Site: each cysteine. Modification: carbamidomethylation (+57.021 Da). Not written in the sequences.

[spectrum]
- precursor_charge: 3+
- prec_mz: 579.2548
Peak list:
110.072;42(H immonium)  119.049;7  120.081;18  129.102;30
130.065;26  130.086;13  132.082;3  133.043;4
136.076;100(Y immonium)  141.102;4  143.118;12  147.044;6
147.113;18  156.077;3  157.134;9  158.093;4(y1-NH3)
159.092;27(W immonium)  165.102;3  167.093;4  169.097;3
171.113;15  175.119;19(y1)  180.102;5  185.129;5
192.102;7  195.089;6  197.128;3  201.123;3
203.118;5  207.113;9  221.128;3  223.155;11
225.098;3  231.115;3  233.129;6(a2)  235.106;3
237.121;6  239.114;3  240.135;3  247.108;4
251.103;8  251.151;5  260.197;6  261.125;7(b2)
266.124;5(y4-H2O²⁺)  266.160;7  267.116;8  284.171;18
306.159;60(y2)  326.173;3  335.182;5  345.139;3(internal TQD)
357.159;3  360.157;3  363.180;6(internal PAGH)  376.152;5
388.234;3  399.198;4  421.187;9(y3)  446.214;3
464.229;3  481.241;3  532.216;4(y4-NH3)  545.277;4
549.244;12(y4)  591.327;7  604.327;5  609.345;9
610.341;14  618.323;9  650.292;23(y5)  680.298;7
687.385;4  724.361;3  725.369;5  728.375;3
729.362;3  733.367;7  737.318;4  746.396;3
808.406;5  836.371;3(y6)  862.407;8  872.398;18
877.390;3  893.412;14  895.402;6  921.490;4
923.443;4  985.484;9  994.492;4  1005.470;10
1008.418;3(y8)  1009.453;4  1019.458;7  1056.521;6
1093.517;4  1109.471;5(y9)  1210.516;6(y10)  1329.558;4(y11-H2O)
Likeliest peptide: YPAGHTTDGWTQDMR, probability 0.99
Elemental formula: C74H106N22O25S; Monoisotopic mass: 1734.7420 Da; Precursor error: +0.3 ppm; Matched intensity: 39%; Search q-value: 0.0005; Residues whose order the peaks leave open: Y1-P2, A3-H5, D8-G9

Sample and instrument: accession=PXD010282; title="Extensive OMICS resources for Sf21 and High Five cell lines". The study covers Spodoptera frugiperda and Trichoplusia ni. The sample: strain: Sf21; material: cells; extract: tryptic peptides, high pH reversed-phase prefractionated; method: MaxQuant Andromeda peak list, HCD FTMS. enzyme=trypsin. Fragment peaks have been charge-reduced to 1+ wherever their charge could be determined.